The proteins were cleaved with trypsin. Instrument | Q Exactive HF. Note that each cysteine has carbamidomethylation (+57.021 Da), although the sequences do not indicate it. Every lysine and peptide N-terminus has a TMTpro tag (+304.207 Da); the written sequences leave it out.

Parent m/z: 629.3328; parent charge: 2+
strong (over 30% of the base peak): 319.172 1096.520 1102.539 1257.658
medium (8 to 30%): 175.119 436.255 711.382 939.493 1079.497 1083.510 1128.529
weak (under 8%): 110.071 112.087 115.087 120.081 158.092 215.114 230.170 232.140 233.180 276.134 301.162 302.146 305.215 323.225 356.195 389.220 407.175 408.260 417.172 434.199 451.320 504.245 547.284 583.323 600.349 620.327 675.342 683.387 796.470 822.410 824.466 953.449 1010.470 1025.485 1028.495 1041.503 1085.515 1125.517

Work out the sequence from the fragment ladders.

Precursor (2+) at m/z 629.3328: neutral mass 1256.651 Da.

We read the y series from the C-terminus, starting from water plus a proton (19.018):
y1 175.119: +156.101 = R
y2 232.140: +57.021 = G
y3 319.172: +87.032 = S
y4 434.199: +115.027 = D
y5 547.284: +113.085 = L/I
y6 675.342: +128.058 = Q
y7 822.410: +147.068 = F
Going from the last y ion to the whole peptide (MH+): 435.25 = M with the terminal +304.21

Reading from the N-terminal end, the b series starts at a proton (1.007):
b1 436.255: +435.248 = M with the terminal +304.21
b2 583.323: +147.068 = F
b3 711.382: +128.059 = Q
b4 824.466: +113.084 = L/I
b5 939.493: +115.027 = D
MH+ minus water minus the last b ion: 300.15 = an unread stretch

Assigned peptide MFQIDSGR, theoretical mass 1256.651 Da. Caveat: nothing in these steps tells L from I.

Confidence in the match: 0.99
Peak annotations: 112.087 imm R-NH3 | 120.081 imm F | 158.092 y1-NH3 | 175.119 y1 | 215.114 y2-NH3 | 232.140 y2 | 301.162 y3-H2O | 302.146 y3-NH3 | 305.215 cleaved tag | 319.172 y3 | 389.220 int(FQI) | 408.260 a1 | 417.172 y4-NH3 | 434.199 y4 | 436.255 b1 | 504.245 int(FQID) | 547.284 y5 | 583.323 b2 | 620.327 precursor-H2O²⁺ | 675.342 y6 | 683.387 a3 | 711.382 b3 | 796.470 a4 | 822.410 y7 | 824.466 b4 | 939.493 b5 | 1257.658 precursor